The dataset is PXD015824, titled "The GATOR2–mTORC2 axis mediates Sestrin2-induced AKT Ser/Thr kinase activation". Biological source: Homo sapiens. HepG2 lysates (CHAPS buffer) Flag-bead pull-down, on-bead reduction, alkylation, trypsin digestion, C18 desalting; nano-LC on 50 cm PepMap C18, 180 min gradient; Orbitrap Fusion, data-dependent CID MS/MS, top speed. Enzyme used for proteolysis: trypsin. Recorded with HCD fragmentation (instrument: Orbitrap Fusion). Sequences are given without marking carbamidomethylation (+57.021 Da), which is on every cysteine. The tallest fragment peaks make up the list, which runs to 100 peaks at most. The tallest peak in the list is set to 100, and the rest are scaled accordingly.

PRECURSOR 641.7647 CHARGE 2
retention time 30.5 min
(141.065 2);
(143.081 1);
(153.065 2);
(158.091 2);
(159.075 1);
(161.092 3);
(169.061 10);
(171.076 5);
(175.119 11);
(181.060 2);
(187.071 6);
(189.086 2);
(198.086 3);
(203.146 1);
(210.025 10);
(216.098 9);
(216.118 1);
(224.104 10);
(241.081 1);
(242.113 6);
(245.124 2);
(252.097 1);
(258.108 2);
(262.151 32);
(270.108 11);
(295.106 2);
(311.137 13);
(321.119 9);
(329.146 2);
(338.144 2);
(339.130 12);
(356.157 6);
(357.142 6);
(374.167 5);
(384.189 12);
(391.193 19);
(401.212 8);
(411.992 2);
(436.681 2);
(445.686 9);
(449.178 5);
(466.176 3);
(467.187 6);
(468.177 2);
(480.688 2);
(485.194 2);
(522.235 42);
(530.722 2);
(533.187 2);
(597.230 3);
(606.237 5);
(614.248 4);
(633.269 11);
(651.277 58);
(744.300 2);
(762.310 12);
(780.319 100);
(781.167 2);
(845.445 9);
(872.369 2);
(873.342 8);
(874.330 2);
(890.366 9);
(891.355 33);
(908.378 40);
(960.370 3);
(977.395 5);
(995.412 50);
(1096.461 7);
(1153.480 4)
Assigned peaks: 175.12 [y1 +R]; 262.15 [y2 +S]; 391.19 [y3 +E]; 522.24 [y4 +M]; 651.28 [y5 +E]; 780.32 [y6 +E]; 908.38 [y7 +Q]; 995.41 [y8 +S]; 1096.46 [y9 +T]; 1153.48 [y10 +G]; 187.07 [b2 +EG]; 158.09 [y1-17]; 245.12 [y2-17]; 374.17 [y3-17]; 633.27 [y5-18]; 762.31 [y6-18]; 890.37 [y7-18]; 891.36 [y7-17]; 445.69 [y7-18^2+]; 977.40 [y8-18]; 169.06 [b2-18]; 270.11 [b3-18]; 357.14 [b4-18]; 485.19 [b5-18]; 614.25 [b6-18]; 874.33 [b8-18]; 159.08 [a2]; 161.09 [int(TS-28)]; 171.08 [int(TS-18)]; 189.09 [int(TS)]; 198.09 [int(SQ-18)]; 216.10 [int(SQ)]; 258.11 [int(QE)]
Plausible peptides:
  EGTSQEEMESR (very strong)
Modified residues: none
Precursor error: +0.4 ppm
Explained intensity: 76%
Cleavages seen: 10 of 10
Cleavage: one end was not made by the enzyme